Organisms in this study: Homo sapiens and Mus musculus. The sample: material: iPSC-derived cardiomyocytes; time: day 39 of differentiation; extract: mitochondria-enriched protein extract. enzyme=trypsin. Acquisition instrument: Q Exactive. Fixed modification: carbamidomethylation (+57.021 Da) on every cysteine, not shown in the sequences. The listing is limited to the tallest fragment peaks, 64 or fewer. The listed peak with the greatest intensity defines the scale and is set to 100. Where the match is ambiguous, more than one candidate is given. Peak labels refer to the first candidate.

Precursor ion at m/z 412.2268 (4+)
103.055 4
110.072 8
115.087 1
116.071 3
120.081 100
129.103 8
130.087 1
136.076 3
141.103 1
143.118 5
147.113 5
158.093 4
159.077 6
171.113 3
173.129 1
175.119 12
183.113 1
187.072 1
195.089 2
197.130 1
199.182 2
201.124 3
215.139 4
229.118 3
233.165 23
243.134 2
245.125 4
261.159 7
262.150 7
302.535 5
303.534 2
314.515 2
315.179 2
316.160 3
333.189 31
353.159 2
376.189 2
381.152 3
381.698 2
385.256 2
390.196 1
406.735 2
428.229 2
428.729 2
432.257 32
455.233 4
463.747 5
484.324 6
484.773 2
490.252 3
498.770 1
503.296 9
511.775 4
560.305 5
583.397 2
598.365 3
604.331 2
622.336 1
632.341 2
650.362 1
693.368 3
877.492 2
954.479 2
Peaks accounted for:
m/z 110.07: H immonium
m/z 120.08: F immonium
m/z 143.12: int(AV-CO)
m/z 158.09: y1-NH3
m/z 159.08: int(AS)
m/z 171.11: int(AV)
m/z 175.12: y1
m/z 187.07: int(DA)
m/z 195.09: int(GH)
m/z 201.12: int(LD-CO)
m/z 229.12: int(LD)
m/z 233.17: a2
m/z 245.13: y2-NH3
m/z 261.16: b2
m/z 262.15: y2
m/z 315.18: y3-H2O
m/z 316.16: y3-NH3
m/z 333.19: y3
m/z 376.19: b3
m/z 381.15: int(DAGH)
m/z 432.26: y4
m/z 490.25: b9-NH3(2+)
m/z 498.77: b9(2+)
m/z 503.30: y5
m/z 650.36: y6
m/z 693.37: y13(2+)
m/z 877.49: y8
Interpretation: FLDAGHKLNFAVASR
Probability: 99%
Modified residues: none; Chemical formula: C75H116N22O20; Share of listed intensity explained: 74%; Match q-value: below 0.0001